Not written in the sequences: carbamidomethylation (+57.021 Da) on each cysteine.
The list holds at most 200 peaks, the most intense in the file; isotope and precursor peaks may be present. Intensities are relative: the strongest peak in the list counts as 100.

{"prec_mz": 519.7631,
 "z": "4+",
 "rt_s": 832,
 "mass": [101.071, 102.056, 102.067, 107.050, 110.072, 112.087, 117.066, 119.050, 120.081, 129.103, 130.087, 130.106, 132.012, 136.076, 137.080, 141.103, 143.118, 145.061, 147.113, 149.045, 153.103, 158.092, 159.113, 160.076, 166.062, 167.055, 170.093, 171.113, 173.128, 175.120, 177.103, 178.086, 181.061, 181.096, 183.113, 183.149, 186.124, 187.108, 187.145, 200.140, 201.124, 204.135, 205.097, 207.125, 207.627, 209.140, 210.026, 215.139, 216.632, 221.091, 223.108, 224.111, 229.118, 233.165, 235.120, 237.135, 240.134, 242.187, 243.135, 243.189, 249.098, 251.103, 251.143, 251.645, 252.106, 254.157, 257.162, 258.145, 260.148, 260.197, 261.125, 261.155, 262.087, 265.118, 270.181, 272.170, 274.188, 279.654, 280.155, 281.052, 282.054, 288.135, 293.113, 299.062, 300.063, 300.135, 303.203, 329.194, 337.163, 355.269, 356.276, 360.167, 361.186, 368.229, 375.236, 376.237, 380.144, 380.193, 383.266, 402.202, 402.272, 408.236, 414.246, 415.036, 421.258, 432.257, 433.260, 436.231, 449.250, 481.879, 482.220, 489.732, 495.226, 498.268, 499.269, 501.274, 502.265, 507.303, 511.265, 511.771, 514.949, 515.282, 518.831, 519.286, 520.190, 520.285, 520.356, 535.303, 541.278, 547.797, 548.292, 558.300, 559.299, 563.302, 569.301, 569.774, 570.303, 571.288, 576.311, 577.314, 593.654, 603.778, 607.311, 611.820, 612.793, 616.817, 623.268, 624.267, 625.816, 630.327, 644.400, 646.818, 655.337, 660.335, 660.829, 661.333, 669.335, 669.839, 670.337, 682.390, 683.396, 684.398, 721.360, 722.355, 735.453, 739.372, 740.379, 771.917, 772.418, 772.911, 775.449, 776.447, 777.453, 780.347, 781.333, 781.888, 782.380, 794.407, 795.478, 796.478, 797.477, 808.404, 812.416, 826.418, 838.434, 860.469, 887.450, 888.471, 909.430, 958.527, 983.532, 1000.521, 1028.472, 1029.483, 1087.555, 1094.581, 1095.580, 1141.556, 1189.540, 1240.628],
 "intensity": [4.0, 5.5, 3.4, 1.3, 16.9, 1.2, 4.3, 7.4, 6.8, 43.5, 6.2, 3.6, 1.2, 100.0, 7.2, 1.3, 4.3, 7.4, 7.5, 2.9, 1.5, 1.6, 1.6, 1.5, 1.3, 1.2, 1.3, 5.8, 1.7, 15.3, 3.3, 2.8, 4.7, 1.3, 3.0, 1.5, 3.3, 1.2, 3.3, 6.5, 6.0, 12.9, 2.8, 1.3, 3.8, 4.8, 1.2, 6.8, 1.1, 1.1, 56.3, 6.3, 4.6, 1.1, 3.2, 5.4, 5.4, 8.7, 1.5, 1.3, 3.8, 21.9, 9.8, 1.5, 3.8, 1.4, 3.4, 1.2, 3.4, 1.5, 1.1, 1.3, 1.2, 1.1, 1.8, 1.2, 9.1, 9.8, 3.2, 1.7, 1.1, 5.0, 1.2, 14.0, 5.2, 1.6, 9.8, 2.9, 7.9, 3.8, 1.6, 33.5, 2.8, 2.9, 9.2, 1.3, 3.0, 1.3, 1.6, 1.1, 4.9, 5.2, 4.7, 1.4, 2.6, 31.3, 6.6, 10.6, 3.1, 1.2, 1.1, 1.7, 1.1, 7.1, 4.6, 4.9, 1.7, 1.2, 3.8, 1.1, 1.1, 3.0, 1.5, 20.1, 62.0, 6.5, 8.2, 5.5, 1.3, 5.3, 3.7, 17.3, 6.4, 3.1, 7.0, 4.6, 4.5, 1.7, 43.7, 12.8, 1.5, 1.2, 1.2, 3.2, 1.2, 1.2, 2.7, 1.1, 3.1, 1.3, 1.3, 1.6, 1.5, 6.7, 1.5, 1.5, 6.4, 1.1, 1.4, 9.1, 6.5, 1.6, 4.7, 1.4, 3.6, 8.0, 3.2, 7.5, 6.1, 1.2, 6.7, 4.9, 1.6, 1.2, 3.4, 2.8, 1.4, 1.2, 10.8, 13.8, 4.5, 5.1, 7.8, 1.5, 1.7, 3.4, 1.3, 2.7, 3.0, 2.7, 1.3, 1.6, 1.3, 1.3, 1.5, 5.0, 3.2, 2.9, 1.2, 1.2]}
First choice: SYEKDGTKVEISYGSGTVR
Estimated confidence: very strong
Molecular formula: C89H142N24O33 | Theoretical neutral mass: 2075.0171 Da | Explained intensity: 44% | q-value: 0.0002 | Source protein: Plasmepsin IV (PMIV, Q8IM16) | Residues: 186-204 | Precursor neutral mass: 2075.023 Da | Order not shown by the fragments: S1-Y2, K4-D5, G6-T7, V9-I11
Peak annotations:
ion	m/z
imm E	102.06
imm R-NH3	112.09
internal GS-CO	117.07
imm Y	136.08
imm Y 13C	137.08
internal GS	145.06
y_1-NH3	158.09
internal IS-CO	173.13
y_1	175.12
internal IS-H2O	183.11
internal IS	201.12
y_4-H2O++	207.63
internal EI-CO	215.14
y_4++	216.63
internal YG	221.09
a_2	223.11
a_2 13C	224.11
internal VE	229.12
internal EK-H2O	240.13
internal EI	243.14
b_2	251.10
y_5-H2O++	251.14
y_5-H2O++ 13C	251.65
b_2 13C	252.11
y_2-NH3	257.16
internal EK	258.15
y_5++	260.15
internal YE-CO	265.12
y_2	274.19
y_6-H2O++	279.65
y_6-H2O++ 13C	280.16
internal YE	293.11
y_7-H2O++	361.19
y_3	375.24
y_3 13C	376.24
b_3	380.14
internal KDGT	402.20
y_4-H2O	414.25
y_4	432.26
y_4 13C	433.26
y_5-H2O	501.27
y_5-NH3	502.27
y_6-H2O	558.30
y_6-H2O 13C	559.30
y_6	576.31
y_6 13C	577.31
b_11-H2O++	616.82
b_5	623.27
b_5 13C	624.27
b_11++	625.82
b_12-H2O++	660.34
b_12++	669.34
b_12++ 13C	669.84
b_12++ 13C2	670.34
y_7-H2O	721.36
y_7	739.37
y_7 13C	740.38
b_7	781.33
y_8-H2O	808.40
b_8	909.43

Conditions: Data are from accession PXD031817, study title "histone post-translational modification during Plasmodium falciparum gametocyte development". The sample was prepared from Plasmodium falciparum 3D7. Sample conditions: strain: 3D7; material: gametocytes; extract: acid-extracted histones, in-gel digest. The proteins were cleaved with trypsin. Acquired on Q Exactive Plus.